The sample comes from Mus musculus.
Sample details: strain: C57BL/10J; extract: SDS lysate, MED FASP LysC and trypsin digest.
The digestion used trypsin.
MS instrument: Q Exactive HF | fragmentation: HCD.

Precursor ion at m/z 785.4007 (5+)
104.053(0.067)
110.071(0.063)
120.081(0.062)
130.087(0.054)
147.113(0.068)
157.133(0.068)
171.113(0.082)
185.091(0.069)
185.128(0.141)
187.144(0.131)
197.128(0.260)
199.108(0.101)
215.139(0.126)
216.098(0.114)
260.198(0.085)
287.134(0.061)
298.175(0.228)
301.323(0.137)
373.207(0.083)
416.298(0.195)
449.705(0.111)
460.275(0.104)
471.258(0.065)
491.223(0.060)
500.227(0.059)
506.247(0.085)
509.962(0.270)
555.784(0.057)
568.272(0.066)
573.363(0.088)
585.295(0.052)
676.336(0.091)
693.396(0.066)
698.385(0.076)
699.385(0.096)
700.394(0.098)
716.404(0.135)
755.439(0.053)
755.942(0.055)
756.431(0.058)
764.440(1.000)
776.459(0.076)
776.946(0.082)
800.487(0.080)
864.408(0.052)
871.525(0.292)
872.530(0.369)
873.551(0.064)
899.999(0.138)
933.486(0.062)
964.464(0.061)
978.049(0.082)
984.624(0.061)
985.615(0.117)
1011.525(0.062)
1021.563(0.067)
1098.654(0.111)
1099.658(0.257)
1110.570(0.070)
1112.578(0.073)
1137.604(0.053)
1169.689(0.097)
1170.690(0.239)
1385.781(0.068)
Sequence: unassigned
Observed mass: 3921.967 Da